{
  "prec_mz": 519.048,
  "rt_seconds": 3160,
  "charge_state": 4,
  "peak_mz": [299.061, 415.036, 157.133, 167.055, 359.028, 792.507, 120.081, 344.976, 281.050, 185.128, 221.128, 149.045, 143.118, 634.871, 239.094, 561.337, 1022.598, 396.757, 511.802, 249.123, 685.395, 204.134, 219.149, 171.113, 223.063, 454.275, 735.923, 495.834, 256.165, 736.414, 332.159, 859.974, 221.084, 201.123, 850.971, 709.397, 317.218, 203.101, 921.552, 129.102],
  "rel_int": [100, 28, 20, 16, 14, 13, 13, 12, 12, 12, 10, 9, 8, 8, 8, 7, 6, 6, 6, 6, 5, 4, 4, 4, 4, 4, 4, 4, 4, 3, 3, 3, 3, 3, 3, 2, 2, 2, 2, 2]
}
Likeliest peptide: ALAVTFTTFVTEPLKHIGK (99%)
Molecular formula: C98H157N23O26 | Monoisotopic mass: 2072.1670 Da | Matched intensity: 32% | Order not shown by the fragments: A1-L2, T5-F6, P13-K15, G18-K19
What each peak is: 120.08 = F immonium, 129.10 = y1-H2O, 157.13 = a2, 185.13 = b2, 204.13 = y2, 256.17 = b3, 317.22 = y3, 396.76 = y7++, 454.28 = y4, 511.80 = y9++, 561.34 = y10++, 634.87 = y11++, 685.40 = y12++, 735.92 = y13++, 792.51 = y7, 850.97 = y15-H2O++, 859.97 = y15++, 921.55 = y8, 1022.60 = y9

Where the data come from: Sample origin: Homo sapiens. Digestion protease: trypsin. MS/MS fragmentation: HCD.